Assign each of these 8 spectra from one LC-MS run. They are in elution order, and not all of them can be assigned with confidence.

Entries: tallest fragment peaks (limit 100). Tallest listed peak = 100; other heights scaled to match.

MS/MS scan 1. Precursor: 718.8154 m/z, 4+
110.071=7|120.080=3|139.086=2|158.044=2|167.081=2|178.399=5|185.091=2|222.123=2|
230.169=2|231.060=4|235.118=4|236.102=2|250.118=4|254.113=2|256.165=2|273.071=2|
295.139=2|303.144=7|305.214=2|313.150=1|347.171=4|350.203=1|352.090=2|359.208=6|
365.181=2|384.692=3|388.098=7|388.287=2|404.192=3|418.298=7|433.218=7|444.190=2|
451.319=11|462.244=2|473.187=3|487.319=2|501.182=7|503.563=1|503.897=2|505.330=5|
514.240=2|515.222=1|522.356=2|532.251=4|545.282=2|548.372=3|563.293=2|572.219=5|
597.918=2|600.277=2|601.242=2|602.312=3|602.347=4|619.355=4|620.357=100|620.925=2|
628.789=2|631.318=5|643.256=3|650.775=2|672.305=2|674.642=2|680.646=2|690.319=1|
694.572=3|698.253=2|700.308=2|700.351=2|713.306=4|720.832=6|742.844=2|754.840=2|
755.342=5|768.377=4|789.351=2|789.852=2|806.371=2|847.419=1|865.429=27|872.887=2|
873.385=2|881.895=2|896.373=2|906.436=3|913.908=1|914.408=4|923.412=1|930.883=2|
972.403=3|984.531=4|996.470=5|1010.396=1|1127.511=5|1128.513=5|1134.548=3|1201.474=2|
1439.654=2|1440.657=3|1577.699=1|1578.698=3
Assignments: 110.071 (imm. H), 120.080 (imm. F), 167.081 (int(PS-H2O)), 185.091 (int(PS)), 235.118 (int(PH)), 295.139 (int(PSQ-H2O)), 303.144 (y2), 305.214 (cleaved tag), 313.150 (int(PSQ)), 352.090 (int(S[Phospho]PS)), 384.692 (y6++), 404.192 (y3), 418.298 (b1), 433.218 (y7++), 444.190 (int(PSQM)), 462.244 (int(PHVQ)), 487.319 (b2-H2O), 505.330 (b2), 514.240 (y4-H2O), 515.222 (y4-NH3), 532.251 (y4), 563.293 (int(PHVQT)), 602.347 (b3-H2O), 620.357 (b3), 631.318 (y5), 700.351 (int(PHVQTH)), 754.840 (y13-H3PO4++), 768.377 (y6), 847.419 (y7-H2O), 865.429 (y7), 984.531 (b7-H3PO4), 996.470 (y8), 1127.511 (y9), 1128.513 (y9 iso1), 1439.654 (y12), 1440.657 (y12 iso1)
Possible identities: {"[TMTpro]-LSDPPTS[Phospho]PSS[Phospho]PSQMMPHVQTHF": "75%", "[TMTpro]-LSDPPTSPS[Phospho]S[Phospho]PSQMMPHVQTHF": "10%", "[TMTpro]-LSDPPT[Phospho]SPSS[Phospho]PSQMMPHVQTHF": "10%"}
The doubt is over which residue is modified.

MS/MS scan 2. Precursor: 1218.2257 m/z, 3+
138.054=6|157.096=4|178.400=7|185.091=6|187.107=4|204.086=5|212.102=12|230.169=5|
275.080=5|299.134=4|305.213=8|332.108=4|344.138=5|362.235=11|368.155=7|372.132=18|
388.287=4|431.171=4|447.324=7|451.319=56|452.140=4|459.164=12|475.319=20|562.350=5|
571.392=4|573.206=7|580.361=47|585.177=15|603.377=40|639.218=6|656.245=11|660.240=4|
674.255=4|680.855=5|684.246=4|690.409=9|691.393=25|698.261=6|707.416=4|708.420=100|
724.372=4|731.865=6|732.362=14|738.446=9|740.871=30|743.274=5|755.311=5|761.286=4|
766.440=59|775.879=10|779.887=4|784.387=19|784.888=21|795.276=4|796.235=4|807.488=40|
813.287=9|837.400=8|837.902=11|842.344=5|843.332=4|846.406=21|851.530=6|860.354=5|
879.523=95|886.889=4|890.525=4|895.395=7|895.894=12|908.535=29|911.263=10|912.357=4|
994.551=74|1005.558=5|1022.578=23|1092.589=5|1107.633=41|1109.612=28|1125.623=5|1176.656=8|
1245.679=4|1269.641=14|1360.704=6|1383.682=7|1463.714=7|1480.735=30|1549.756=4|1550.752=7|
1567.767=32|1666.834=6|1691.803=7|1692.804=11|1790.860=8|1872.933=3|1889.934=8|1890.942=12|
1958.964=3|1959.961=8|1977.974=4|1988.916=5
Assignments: 157.096 (int(SP-CO)), 185.091 (int(SP)), 187.107 (int(VS)), 212.102 (int(PN)), 275.080 (int(NC[Carbamidomethyl])), 299.134 (int(SPN)), 305.213 (cleaved tag), 362.235 (b1), 372.132 (int(PNC[Carbamidomethyl])), 447.324 (a2), 451.319 (y1), 459.164 (int(SPNC[Carbamidomethyl])), 475.319 (b2), 562.350 (y2-H2O), 573.206 (int(PNC[Carbamidomethyl]SN)), 580.361 (y2), 603.377 (b3), 674.255 (int(PNC[Carbamidomethyl]SNT)), 690.409 (y3-H2O), 691.393 (y3-NH3), 708.420 (y3), 731.865 (y10-H2O++), 732.362 (y10-NH3++), 738.446 (a4), 740.871 (y10++), 766.440 (b4), 775.879 (y11-NH3++), 784.387 (y11++), 784.888 (y11++ iso1), 807.488 (y4), 851.530 (a5), 879.523 (b5), 890.525 (y5-H2O), 908.535 (y5), 994.551 (b6), 1005.558 (y6-NH3), 1022.578 (y6), 1092.589 (y7-NH3), 1107.633 (b7), 1109.612 (y7), 1176.656 (b8-H2O), 1269.641 (y8), 1383.682 (y9), 1463.714 (y10-NH3), 1480.735 (y10), 1549.756 (y11-H2O), 1550.752 (y11-NH3), 1567.767 (y11), 1666.834 (y12)
Possible identities: {"[TMTpro]-GIQYIDLSS[Phospho]DS[Phospho]EDVVSPNC[Carbamidomethyl]SNTVQEK[TMTpro]": "35%", "[TMTpro]-GIQYIDLS[Phospho]SDS[Phospho]EDVVSPNC[Carbamidomethyl]SNTVQEK[TMTpro]": "30%", "[TMTpro]-GIQYIDLS[Phospho]S[Phospho]DSEDVVSPNC[Carbamidomethyl]SNTVQEK[TMTpro]": "30%"}
The doubt is over which residue is modified.

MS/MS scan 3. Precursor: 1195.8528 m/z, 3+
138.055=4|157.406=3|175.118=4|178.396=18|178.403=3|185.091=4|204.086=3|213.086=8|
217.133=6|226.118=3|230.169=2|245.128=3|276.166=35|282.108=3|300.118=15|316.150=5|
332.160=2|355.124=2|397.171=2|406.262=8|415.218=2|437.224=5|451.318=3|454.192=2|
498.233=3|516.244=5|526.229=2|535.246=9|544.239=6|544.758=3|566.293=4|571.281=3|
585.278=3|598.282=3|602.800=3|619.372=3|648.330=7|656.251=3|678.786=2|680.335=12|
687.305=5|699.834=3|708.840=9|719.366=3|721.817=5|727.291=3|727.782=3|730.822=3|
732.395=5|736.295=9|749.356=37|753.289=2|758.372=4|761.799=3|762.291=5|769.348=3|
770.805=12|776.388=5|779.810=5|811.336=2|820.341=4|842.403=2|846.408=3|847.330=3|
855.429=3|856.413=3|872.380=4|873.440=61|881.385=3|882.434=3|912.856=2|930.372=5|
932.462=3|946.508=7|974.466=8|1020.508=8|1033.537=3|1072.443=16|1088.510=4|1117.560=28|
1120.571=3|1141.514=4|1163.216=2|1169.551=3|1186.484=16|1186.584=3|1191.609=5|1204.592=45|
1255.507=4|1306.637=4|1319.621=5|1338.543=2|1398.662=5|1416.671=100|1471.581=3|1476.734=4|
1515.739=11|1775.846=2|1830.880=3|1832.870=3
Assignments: 175.118 (y1), 185.091 (int(SP)), 213.086 (int(PD)), 217.133 (int(PF-CO)), 226.118 (int(PQ)), 245.128 (int(PF)), 276.166 (y2), 282.108 (int(PDS-H2O)), 300.118 (int(PDS)), 316.150 (int(SDI)), 332.160 (int(SPF)), 397.171 (int(PDSP)), 406.262 (b1), 415.218 (int(VSDI)), 437.224 (y9++), 535.246 (y5), 544.239 (int(PDSPF)), 566.293 (b2), 602.800 (y12++), 648.330 (y6), 680.335 (b3), 699.834 (y14-H2O++), 708.840 (y14++), 719.366 (y7), 749.356 (b4-H3PO4), 758.372 (y15++), 776.388 (y8), 846.408 (b5-H3PO4), 847.330 (b4), 855.429 (y9-H2O), 856.413 (y9-NH3), 873.440 (y9), 974.466 (b6-H3PO4), 1020.508 (y10), 1072.443 (b6), 1088.510 (b7-H3PO4), 1117.560 (y11), 1186.484 (b7), 1186.584 (y12-H2O), 1204.592 (y12), 1255.507 (b8-H3PO4), 1319.621 (y13), 1398.662 (y14-H2O), 1416.671 (y14), 1471.581 (b10-H3PO4), 1515.739 (y15), 1830.880 (y18)
Possible identities: {"[TMTpro]-TC[Carbamidomethyl]NS[Phospho]PQNS[Phospho]TDSVSDIVPDSPFPGALGSDTR": "75%", "[TMTpro]-TC[Carbamidomethyl]NS[Phospho]PQNST[Phospho]DSVSDIVPDSPFPGALGSDTR": "20%"}
The doubt is over which residue is modified.

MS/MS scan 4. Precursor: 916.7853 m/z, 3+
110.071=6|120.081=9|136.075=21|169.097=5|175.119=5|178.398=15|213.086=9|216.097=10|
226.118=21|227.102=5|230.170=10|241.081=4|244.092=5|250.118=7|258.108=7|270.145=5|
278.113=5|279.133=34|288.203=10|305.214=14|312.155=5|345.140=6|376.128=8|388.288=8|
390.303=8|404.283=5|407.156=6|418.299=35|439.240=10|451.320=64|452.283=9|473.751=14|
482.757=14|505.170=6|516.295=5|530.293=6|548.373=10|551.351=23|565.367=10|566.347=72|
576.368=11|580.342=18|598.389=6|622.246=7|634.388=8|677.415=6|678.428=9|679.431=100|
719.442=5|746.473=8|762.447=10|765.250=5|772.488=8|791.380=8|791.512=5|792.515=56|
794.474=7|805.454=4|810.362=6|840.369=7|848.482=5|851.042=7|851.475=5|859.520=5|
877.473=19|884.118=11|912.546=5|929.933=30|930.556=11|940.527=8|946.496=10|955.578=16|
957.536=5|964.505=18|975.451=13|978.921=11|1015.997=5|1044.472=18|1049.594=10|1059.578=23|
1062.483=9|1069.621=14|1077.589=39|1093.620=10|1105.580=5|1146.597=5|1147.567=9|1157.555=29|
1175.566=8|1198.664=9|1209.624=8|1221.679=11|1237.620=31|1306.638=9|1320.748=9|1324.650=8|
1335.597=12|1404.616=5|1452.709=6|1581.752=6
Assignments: 120.081 (imm. F), 136.075 (imm. Y), 216.097 (int(SQ)), 244.092 (int(QD)), 250.118 (int(NY-CO)), 258.108 (int(QE)), 278.113 (int(NY)), 305.214 (cleaved tag), 345.140 (int(SQE)), 376.128 (int(C[Carbamidomethyl]SQ)), 390.303 (a1), 407.156 (int(ENY)), 418.299 (b1), 451.320 (y1), 505.170 (int(C[Carbamidomethyl]SQE)), 565.367 (b2), 566.347 (y2), 634.388 (b3-H3PO4), 679.431 (y3), 762.447 (b4-H3PO4), 792.515 (y4), 877.473 (b5-H3PO4), 955.578 (y5), 964.505 (b6-H3PO4), 975.451 (b5), 1044.472 (b6-H2O), 1062.483 (b6), 1069.621 (y6), 1077.589 (b7-H3PO4), 1147.567 (a7), 1157.555 (b7-H2O), 1175.566 (b7), 1198.664 (y7), 1237.620 (b8-H3PO4), 1324.650 (b9-H3PO4), 1335.597 (b8), 1404.616 (b9-H2O), 1452.709 (b10-H3PO4), 1581.752 (b11-H3PO4)
Possible identities: {"[TMTpro]-IFS[Phospho]QDSLC[Carbamidomethyl]SQENYIIDK[TMTpro]": "99%"}
Elemental formula: C105[13C]14H189N24[15N]4O41PS | Calculated mass: 2747.3374 Da | Cleavages seen: 13 of 16

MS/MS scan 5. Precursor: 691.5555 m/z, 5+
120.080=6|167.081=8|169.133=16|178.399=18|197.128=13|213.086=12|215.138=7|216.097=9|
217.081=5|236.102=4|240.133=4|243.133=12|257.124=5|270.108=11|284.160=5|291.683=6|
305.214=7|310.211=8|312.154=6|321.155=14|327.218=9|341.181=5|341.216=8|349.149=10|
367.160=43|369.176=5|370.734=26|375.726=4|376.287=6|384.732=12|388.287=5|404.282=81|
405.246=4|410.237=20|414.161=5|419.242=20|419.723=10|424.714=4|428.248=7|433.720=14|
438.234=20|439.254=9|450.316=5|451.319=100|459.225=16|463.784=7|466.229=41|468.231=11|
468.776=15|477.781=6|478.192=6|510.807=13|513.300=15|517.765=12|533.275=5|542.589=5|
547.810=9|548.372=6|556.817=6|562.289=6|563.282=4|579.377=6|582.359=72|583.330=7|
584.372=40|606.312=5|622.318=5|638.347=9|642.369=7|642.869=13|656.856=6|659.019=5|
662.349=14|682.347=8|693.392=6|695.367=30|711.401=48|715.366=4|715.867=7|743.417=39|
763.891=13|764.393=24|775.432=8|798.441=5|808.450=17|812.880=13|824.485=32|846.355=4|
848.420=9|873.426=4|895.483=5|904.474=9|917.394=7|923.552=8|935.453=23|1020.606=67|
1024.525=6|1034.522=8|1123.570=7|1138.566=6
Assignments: 169.133 (int(VP-CO)), 197.128 (int(VP)), 213.086 (int(PD)), 215.138 (int(LE-CO)), 216.097 (int(TN)), 243.133 (int(LE)), 257.124 (int(QQ)), 270.108 (int(GPD)), 291.683 (y2++), 305.214 (cleaved tag), 310.211 (int(PVL)), 312.154 (int(PDV)), 367.160 (int(PGPD)), 369.176 (int(GPDV)), 376.287 (a1), 404.282 (b1), 439.254 (int(PVLE)), 451.319 (y1), 466.229 (int(PGPDV)), 510.807 (y6++), 563.282 (int(PGPDVP)), 582.359 (y2), 584.372 (b3-H3PO4), 682.347 (b3), 693.392 (y3-H2O), 711.401 (y3), 743.417 (y11++), 798.441 (y12-H2O++), 824.485 (y4), 848.420 (b5-H2O), 923.552 (y5), 935.453 (b6-H2O), 1020.606 (y6), 1034.522 (b7-H2O), 1123.570 (b8)
Possible identities: {"[TMTpro]-VPT[Phospho]PSSVASAETNSQQPGPDVPVLEMK[TMTpro]": "90%"}
Elemental formula: C134[13C]14H244N33[15N]4O52PS | Calculated mass: 3452.7395 Da | Cleavages seen: 10 of 26

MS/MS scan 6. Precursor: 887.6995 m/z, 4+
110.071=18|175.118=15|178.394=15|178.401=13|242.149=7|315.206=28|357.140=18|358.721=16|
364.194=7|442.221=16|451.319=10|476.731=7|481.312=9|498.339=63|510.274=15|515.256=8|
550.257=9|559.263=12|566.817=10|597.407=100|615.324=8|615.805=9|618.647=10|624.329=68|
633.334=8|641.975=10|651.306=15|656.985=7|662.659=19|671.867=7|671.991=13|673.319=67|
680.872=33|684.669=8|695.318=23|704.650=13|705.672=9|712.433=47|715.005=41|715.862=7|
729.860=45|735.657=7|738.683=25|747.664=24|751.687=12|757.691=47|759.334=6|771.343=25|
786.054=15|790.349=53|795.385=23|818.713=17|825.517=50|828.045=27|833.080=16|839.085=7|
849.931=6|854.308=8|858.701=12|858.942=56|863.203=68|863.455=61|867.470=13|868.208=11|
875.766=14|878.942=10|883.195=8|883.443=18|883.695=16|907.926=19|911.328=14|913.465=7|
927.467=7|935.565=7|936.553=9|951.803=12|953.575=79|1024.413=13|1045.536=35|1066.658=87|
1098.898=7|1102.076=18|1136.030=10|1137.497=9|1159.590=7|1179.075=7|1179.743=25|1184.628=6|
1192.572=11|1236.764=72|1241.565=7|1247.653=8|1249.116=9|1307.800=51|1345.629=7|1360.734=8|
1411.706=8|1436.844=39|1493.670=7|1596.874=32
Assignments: 110.071 (imm. H), 175.118 (y1), 242.149 (int(LQ)), 315.206 (b3-H3PO4++), 357.140 (int(PSGD)), 358.721 (b4-H3PO4++), 364.194 (b3++), 442.221 (b5-H2O++), 481.312 (y4-NH3), 498.339 (y4), 510.274 (b7-H3PO4++), 550.257 (b7-H2O++), 559.263 (b7++), 566.817 (b8-H3PO4++), 597.407 (y5), 615.805 (b8++), 624.329 (b9-H3PO4++), 651.306 (b15+++), 673.319 (b9++), 680.872 (b10-H3PO4++), 704.650 (b16+++), 712.433 (y6), 729.860 (b10++), 747.664 (b17+++), 771.343 (b18+++), 790.349 (b19+++), 825.517 (y7), 828.045 (b20+++), 858.942 (b14-H3PO4++), 863.203 (precursor-H3PO4++++), 863.455 (precursor-H3PO4++++ iso1), 867.470 (y15++), 883.195 (precursor-H2O++++), 883.443 (precursor-NH3++++), 883.695 (precursor-NH3++++ iso1), 907.926 (b14++), 927.467 (b15-H3PO4++), 935.565 (y8-H2O), 936.553 (y8-NH3), 953.575 (y8), 1045.536 (y19++), 1066.658 (y9), 1102.076 (y20++), 1136.030 (b19-H3PO4++), 1159.590 (y21++), 1179.743 (y10), 1192.572 (b20-H3PO4++), 1236.764 (y11), 1241.565 (b20++), 1247.653 (b9-H3PO4), 1249.116 (b21-H3PO4++), 1307.800 (y12), 1345.629 (b9), 1360.734 (b10-H3PO4), 1436.844 (y13), 1596.874 (y14)
Possible identities: {"[TMTpro]-RVS[Phospho]SSSELDLPSGDHC[Carbamidomethyl]EAGLLQLDVPLLR": "95%"}
Elemental formula: C142[13C]7H249N40[15N]2O53PS | Calculated mass: 3546.7714 Da | Cleavages seen: 18 of 28

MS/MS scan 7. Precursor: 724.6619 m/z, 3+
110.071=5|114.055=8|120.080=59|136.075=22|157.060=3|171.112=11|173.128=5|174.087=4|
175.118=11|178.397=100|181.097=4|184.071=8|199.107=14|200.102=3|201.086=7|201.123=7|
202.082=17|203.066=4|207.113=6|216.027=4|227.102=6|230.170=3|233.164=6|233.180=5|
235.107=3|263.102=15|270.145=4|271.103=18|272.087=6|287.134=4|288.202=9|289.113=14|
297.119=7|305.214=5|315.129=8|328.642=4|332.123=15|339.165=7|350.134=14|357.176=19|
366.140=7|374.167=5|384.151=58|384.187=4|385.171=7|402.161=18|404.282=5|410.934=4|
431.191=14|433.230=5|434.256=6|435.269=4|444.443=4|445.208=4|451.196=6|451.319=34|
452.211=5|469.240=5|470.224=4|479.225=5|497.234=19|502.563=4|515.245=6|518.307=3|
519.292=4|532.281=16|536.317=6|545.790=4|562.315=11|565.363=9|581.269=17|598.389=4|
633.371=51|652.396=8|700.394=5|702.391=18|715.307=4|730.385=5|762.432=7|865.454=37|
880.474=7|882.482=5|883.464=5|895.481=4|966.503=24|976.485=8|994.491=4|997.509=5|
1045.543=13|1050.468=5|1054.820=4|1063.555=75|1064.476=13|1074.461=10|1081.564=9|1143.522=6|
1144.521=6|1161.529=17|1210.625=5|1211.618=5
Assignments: 114.055 (b1), 120.080 (imm. F), 136.075 (imm. Y), 171.112 (int(PT-CO)), 173.128 (int(SI-CO)), 174.087 (int(SN-CO)), 175.118 (y1), 181.097 (int(PT-H2O)), 184.071 (int(SN-H2O)), 199.107 (int(PT)), 201.086 (b2), 201.123 (int(SI)), 202.082 (int(SN)), 203.066 (int(DS)), 207.113 (int(SF-CO)), 235.107 (int(SF)), 263.102 (int(FD)), 271.103 (int(SNS-H2O)), 287.134 (a3), 288.202 (y2), 289.113 (int(SNS)), 297.119 (b3-H2O), 315.129 (b3), 332.123 (int(FDS-H2O)), 350.134 (int(FDS)), 374.167 (a4), 384.151 (b4-H2O), 402.161 (b4), 433.230 (y7-H3PO4++), 435.269 (y3), 497.234 (b5-H2O), 515.245 (b5), 518.307 (y4-H2O), 519.292 (y4-NH3), 532.281 (y9-H3PO4++), 536.317 (y4), 581.269 (y9++), 633.371 (y5), 702.391 (y6-H3PO4), 865.454 (y7-H3PO4), 966.503 (y8-H3PO4), 1063.555 (y9-H3PO4), 1064.476 (y8), 1143.522 (y9-H2O), 1144.521 (y9-H2O iso1), 1161.529 (y9), 1210.625 (y10-H3PO4), 1211.618 (y10-H3PO4 iso1)
Possible identities: {"[Acetyl]-ASNSIFDSFPTYS[Phospho]PTFIR": "99%"}
Elemental formula: C97H139N22O33P | Calculated mass: 2170.9613 Da | Cleavages seen: 12 of 17

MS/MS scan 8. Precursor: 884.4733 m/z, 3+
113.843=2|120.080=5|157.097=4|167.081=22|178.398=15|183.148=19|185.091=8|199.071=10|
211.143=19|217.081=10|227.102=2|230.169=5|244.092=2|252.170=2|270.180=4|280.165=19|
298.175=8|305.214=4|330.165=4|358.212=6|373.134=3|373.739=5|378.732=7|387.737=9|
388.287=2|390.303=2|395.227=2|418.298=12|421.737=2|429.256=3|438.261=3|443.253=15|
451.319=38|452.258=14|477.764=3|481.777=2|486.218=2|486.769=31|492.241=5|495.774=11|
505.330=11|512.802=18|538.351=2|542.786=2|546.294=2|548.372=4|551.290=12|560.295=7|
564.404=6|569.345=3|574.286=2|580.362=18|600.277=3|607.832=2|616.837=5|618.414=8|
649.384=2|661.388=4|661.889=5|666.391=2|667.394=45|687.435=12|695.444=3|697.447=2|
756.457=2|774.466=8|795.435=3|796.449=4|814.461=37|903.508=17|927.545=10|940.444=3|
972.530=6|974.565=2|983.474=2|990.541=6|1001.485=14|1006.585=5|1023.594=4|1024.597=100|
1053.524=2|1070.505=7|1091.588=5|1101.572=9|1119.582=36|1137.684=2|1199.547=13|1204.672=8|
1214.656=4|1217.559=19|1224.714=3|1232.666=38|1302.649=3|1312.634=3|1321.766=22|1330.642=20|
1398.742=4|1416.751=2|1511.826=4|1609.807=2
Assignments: 120.080 (imm. F), 157.097 (int(PS-CO)), 167.081 (int(PS-H2O)), 183.148 (int(LP-CO)), 185.091 (int(PS)), 199.071 (int(SE-H2O)), 211.143 (int(LP)), 217.081 (int(SE)), 280.165 (int(LPS-H2O)), 298.175 (int(LPS)), 305.214 (cleaved tag), 330.165 (int(SEL)), 358.212 (int(PLF)), 390.303 (a1), 395.227 (int(PSLP)), 418.298 (b1), 451.319 (y1), 505.330 (b2), 512.802 (y6++), 569.345 (y7++), 574.286 (int(PLFSE)), 580.362 (y2), 618.414 (b3), 649.384 (y3-H2O), 661.388 (y9++), 661.889 (y9++ iso1), 667.394 (y3), 687.435 (b4-H3PO4), 774.466 (b5-H3PO4), 796.449 (y4-H2O), 814.461 (y4), 903.508 (b6-H3PO4), 927.545 (y5), 983.474 (b6-H2O), 990.541 (b7-H3PO4), 1001.485 (b6), 1006.585 (y6-H2O), 1024.597 (y6), 1070.505 (b7-H2O), 1119.582 (b8-H3PO4), 1137.684 (y7), 1199.547 (b8-H2O), 1217.559 (b8), 1224.714 (y8), 1232.666 (b9-H3PO4), 1302.649 (a9), 1312.634 (b9-H2O), 1321.766 (y9), 1330.642 (b9), 1416.751 (b11-H3PO4), 1609.807 (b12-H2O)
Possible identities: {"[TMTpro]-LSLS[Phospho]SESELPSLPLFSEK[TMTpro]": "85%", "[TMTpro]-LSLSS[Phospho]ESELPSLPLFSEK[TMTpro]": "10%"}
The doubt is over which residue is modified.
Elemental formula: C104[13C]14H194N21[15N]4O40P | Calculated mass: 2650.4004 Da | Cleavages seen: 14 of 17

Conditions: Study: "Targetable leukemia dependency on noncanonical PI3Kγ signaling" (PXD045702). Taxon: Homo sapiens. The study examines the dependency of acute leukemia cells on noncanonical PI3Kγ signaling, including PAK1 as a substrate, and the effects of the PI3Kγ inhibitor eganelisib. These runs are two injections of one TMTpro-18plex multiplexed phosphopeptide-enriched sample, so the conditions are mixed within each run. Urea lysis, reduction/alkylation, LysC/trypsin digestion, TMTpro-18plex labelling, Fe-NTA phosphopeptide enrichment (mini-phos), StageTip desalting; nanoLC on Accucore C18 column, Orbitrap Fusion Lumos with FAIMSpro, high-resolution MS2. Sample conditions: extract: phosphopeptide enrichment (Fe-NTA). The proteins underwent trypsin digestion. Instrument: Orbitrap Fusion Lumos (fragmentation by HCD).